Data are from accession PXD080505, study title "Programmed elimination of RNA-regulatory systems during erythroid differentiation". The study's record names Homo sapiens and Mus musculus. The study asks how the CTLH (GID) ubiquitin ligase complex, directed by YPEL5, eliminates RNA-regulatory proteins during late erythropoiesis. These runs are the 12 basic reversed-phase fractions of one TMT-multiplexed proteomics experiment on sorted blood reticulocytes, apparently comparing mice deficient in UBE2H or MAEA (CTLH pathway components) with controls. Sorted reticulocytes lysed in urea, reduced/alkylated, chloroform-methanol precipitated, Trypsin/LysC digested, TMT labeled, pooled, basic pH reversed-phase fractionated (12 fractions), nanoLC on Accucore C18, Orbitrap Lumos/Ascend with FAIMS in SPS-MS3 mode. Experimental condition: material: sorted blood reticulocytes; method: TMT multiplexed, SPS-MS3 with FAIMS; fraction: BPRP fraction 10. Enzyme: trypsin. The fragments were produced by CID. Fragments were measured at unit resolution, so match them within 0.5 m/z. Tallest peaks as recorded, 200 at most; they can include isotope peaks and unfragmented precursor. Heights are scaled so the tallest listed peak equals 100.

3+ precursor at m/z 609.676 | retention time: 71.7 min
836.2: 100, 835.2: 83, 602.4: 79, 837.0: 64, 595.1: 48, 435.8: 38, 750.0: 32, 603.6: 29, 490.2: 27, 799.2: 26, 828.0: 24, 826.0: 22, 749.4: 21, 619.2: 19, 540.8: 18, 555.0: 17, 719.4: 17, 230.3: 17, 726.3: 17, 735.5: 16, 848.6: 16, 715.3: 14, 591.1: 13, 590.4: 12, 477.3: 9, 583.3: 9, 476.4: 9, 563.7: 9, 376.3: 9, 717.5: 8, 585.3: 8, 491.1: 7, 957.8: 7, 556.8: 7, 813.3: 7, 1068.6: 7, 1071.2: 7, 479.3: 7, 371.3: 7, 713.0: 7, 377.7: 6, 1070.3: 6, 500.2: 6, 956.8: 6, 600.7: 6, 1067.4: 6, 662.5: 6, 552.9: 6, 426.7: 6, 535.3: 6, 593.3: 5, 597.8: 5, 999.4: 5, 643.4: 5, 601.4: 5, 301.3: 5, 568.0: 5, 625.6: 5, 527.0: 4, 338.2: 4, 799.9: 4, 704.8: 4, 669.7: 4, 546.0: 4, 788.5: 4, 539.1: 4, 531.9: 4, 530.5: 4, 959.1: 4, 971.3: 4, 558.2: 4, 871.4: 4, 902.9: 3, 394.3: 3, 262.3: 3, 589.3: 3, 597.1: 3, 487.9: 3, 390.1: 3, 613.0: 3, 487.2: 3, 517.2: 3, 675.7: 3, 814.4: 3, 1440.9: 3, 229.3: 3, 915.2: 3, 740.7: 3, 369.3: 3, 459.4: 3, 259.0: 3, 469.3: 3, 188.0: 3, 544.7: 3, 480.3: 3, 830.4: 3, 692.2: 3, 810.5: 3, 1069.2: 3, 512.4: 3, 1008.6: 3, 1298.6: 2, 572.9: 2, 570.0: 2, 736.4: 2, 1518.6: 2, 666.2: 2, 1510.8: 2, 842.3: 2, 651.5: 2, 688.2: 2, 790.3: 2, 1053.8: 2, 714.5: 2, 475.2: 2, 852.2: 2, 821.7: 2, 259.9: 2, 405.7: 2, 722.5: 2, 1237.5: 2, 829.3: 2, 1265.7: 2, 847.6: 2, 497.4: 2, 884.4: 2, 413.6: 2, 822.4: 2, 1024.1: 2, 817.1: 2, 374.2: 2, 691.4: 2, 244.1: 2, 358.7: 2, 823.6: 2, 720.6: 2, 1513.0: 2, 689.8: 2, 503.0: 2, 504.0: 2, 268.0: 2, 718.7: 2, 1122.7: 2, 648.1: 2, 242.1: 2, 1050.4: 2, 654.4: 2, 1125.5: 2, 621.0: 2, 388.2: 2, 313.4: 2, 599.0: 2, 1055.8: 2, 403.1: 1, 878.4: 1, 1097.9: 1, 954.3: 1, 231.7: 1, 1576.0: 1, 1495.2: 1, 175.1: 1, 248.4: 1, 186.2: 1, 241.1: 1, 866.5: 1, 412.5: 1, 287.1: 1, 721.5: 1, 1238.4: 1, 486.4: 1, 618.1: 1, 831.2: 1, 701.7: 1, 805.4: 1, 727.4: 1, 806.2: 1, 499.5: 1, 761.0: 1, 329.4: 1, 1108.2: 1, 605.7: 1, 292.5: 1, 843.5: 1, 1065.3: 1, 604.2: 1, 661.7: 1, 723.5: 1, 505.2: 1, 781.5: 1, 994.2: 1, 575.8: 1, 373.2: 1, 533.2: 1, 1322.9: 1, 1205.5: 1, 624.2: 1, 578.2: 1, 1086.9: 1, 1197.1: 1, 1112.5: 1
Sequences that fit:
- [TMT6plex]-VGTDLLEEEITK[TMT6plex], carrying a sodium ion in place of a proton (+21.982 Da) at an undetermined site (prob. 90%)
Identified fragments: a1+ (301.3), y1+ (376.3), y5++ (435.8), b3-H2O+ (469.3), y2+ (477.3), b3+ (487.2), y6++ (500.2), b8++ (555.0), y7++ (556.8), y3+ (590.4), b4+ (602.4), b9++ (619.2), b5+ (715.3), b11-H2O++ (717.5), y4+ (719.4), y4+ 13C (720.6), b11++ (726.3), y11++ (750.0), y6+ (999.4), b9+ (1237.5), b9+ 13C (1238.4)